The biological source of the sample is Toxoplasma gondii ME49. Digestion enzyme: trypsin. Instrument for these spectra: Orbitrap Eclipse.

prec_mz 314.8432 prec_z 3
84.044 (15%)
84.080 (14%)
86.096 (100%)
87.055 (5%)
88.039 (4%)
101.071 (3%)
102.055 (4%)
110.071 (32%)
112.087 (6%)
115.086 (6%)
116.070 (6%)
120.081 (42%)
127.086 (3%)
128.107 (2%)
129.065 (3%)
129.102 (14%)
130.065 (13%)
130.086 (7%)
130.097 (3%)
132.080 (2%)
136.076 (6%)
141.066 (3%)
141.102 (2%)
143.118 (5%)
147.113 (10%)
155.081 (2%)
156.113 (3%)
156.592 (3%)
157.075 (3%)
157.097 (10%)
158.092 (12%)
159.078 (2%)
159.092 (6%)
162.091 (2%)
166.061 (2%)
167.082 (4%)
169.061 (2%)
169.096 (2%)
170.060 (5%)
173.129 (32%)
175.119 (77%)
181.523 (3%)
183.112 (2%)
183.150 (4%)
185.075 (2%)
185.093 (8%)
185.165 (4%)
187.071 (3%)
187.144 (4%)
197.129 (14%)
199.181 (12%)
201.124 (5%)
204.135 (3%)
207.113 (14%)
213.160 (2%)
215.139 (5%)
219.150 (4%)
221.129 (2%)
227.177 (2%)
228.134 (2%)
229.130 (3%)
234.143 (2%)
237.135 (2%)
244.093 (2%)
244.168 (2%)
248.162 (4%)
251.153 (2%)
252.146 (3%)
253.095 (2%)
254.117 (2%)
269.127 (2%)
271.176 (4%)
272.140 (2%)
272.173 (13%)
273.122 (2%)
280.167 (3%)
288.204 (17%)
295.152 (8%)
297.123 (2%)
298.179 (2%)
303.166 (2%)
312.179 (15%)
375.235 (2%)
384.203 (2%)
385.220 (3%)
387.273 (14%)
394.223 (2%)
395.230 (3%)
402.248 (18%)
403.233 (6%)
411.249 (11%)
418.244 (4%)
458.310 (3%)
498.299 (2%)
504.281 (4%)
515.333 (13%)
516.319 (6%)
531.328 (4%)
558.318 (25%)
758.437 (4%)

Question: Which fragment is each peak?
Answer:
- 86.10: imm(L/I)
- 175.12: y1
- 120.08: imm(F)
- 110.07: imm(H)
- 173.13: int. SI-CO
- 558.32: y4
- 312.18: y2
- 158.09: y1-NH3
- 411.25: y3
- 157.10: a2
- 185.09: b2
- 295.15: y2-NH3
- 112.09: imm(R-NH3)
- 201.12: int. SI
- 758.44: y6
- 167.08: b2-H2O
- 156.59: y2²⁺
- 280.17: int. PSI-H2O
- 183.11: int. SI-H2O
- 237.14: int. VH
- 298.18: int. PSI
- 384.20: int. FVH
- 394.22: y3-NH3
- 254.12: b3-H2O

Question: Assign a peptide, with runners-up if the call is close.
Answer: SPSIFVHR (almost certain)

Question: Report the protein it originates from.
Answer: ATP-dependent RNA helicase (TGME49_270620, S8EYD0), residues 802 to 809.

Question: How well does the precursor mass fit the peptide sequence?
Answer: The m/z should be 314.8434 in theory, so the error is -0.6 ppm.

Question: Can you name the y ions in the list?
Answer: y1, y2, y3, y4 and y6.